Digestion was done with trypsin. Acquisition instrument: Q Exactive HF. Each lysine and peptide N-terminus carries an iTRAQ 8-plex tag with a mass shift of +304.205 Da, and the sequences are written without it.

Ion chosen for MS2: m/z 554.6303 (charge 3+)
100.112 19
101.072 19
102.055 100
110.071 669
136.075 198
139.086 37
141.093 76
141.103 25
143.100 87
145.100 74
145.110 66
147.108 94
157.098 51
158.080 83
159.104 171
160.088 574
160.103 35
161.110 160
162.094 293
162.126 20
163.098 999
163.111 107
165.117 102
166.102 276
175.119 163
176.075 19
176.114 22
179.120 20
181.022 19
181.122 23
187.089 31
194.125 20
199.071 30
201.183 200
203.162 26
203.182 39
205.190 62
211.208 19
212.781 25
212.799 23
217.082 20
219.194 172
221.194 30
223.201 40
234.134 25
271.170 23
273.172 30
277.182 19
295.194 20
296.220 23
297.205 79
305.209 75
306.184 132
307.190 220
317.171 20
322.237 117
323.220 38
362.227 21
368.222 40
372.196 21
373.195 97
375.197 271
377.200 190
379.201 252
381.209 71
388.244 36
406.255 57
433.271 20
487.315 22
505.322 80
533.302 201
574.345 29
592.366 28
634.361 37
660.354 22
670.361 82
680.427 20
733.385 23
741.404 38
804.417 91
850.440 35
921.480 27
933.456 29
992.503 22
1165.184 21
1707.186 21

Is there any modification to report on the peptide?
No, nothing to report.

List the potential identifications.
TVESEAAHGTVTR [99%]

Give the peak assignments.
immonium E = 102.055, immonium H = 110.071, y(1) = 175.119, cleaved tag = 305.209, b(1) = 406.255, b(2)-H2O = 487.315, b(2) = 505.322, y(5) = 533.302, b(3) = 634.361, y(6) = 670.361, y(7) = 741.404, b(5) = 850.440, b(6) = 921.480, b(7) = 992.503

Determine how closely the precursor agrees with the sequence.
Calculation gives m/z 554.6302, hence an error of +0.2 ppm.

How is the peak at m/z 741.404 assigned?
The signal at m/z 741.404 corresponds to y(7), namely the last 7 residues (AHGTVTR), charge 1+.